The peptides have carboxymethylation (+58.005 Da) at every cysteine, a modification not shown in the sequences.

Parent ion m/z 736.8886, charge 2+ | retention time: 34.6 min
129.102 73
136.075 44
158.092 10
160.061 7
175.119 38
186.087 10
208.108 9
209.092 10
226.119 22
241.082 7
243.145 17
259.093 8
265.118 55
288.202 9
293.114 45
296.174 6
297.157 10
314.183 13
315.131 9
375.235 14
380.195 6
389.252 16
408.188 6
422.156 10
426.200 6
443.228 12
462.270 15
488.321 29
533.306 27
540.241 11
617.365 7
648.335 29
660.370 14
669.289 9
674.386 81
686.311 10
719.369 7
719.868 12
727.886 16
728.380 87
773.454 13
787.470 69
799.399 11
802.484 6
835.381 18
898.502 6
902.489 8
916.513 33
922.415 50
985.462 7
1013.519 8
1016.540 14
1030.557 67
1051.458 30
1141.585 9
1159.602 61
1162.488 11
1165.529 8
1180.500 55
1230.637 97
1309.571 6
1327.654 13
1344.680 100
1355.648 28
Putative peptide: KNAENELGE(me)VTVR - 0.50
Precursor neutral mass: 1471.763 Da
Peak identities: 175.119 y1, 375.235 y3, 617.365 y5, 674.386 y6, 787.470 y7, 916.513 y8, 1030.557 y9, 1159.602 y10, 1230.637 y11, 1344.680 y12, 243.145 b2, 314.183 b3, 443.228 b4, 686.311 b6, 799.399 b7, 158.092 y1-NH3, 898.502 y8-H2O, 1013.519 y9-NH3, 1141.585 y10-H2O, 1327.654 y12-NH3, 226.119 b2-NH3, 296.174 b3-H2O, 297.157 b3-NH3, 426.200 b4-NH3, 540.241 b5-NH3, 669.289 b6-NH3, 727.886 parent-H2O^2, 728.380 parent-NH3^2, 186.087 int NA, 315.131 int NAE

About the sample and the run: Taxon: Mytilus edulis. The digestion used trypsin. Analysis was carried out on Orbitrap Fusion.